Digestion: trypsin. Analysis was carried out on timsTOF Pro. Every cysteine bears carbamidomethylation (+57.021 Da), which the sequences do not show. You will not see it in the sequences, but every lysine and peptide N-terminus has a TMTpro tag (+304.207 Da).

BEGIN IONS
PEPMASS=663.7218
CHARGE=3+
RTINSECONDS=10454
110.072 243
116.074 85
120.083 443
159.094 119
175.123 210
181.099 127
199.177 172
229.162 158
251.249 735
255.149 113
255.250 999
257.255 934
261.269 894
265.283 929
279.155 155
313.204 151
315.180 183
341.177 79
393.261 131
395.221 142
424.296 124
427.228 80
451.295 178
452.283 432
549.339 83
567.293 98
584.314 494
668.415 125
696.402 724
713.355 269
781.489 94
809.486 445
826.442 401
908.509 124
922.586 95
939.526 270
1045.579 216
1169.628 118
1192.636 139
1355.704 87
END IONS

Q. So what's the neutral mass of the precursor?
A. The expression (m/z − 1.00728) × 3 evaluates to 1988.144 Da.

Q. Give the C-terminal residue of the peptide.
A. It is arginine (R).

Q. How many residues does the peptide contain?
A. Residues: 14.

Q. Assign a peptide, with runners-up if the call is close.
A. FPFLLQLLEPQSPR - near certain, 99%

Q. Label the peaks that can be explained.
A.
ion	m/z
immonium F	120.083
y2-NH3	255.149
a1	424.296
b1	452.283
b2	549.339
y5-NH3	567.293
y5	584.314
a3	668.415
b3	696.402
y6	713.355
a4	781.489
b4	809.486
y7	826.442
b5	922.586
y8	939.526